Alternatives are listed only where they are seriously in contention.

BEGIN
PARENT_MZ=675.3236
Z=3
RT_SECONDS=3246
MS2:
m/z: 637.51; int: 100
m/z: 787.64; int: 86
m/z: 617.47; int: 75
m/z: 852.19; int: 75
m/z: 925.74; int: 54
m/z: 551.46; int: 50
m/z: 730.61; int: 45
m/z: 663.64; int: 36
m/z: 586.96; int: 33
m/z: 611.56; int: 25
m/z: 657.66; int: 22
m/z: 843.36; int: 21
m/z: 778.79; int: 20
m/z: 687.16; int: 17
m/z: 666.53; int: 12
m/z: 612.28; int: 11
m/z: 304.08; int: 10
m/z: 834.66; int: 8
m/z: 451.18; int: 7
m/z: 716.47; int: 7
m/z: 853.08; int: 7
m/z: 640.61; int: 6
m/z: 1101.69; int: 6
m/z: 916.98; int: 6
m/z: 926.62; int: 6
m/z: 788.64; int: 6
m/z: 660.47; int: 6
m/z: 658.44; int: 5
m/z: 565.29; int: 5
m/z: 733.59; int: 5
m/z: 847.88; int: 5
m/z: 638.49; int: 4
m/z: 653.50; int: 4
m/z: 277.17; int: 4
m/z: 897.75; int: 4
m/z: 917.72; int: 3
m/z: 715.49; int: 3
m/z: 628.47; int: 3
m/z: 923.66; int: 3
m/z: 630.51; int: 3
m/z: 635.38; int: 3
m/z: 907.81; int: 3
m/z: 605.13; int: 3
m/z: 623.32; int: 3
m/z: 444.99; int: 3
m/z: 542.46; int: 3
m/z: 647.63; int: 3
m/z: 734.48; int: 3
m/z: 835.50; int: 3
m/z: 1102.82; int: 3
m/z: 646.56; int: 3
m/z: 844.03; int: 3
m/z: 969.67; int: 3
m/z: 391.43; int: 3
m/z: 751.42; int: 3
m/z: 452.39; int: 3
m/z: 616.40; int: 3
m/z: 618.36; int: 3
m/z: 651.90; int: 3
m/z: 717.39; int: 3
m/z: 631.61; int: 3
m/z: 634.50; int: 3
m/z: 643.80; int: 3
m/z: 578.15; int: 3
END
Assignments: [(637.51, "y13^2+"), (787.64, "y16^2+"), (617.47, "y18^3+"), (852.19, "y17^2+ or b8"), (925.74, "y18^2+"), (551.46, "y11^2+"), (730.61, "y15^2+"), (586.96, "y12^2+"), (611.56, "y18-H2O^3+"), (843.36, "y17-NH3^2+ or y17-H2O^2+"), (778.79, "y16-H2O^2+ or y16-NH3^2+"), (687.16, "y14^2+ or b14-H2O^2+"), (304.08, "b3-H2O"), (451.18, "b4"), (1101.69, "y11"), (565.29, "b5"), (1102.82, "y11 isotope"), (751.42, "b7"), (616.40, "y6-H2O")]
Proposed sequence: SSFENSVTAPAGNQGHGLDK[Label:13C(6)15N(2)], probability 0.90
Formula: C78[13C]6H130N24[15N]2O32
Calculated monoisotopic mass: 2022.9486 Da
Mass error: +0.2 ppm
Share of listed intensity explained: 73%
Backbone bonds with an ion: 6 of 19
Protein match: Aconitate hydratase A (acnA, P63433)
Location: 392-411
Stretches of unproven order: F3-E4, S6-V7, P10-K20

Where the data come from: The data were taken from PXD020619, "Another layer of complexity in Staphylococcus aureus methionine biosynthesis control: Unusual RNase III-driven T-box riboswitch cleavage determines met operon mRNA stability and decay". The sample material stems from Staphylococcus aureus subsp. aureus str. Newman. Proteins were cut into peptides with trypsin. Tandem mass spectra were obtained by CID. Fragments were measured at unit resolution, so match them within 0.5 m/z.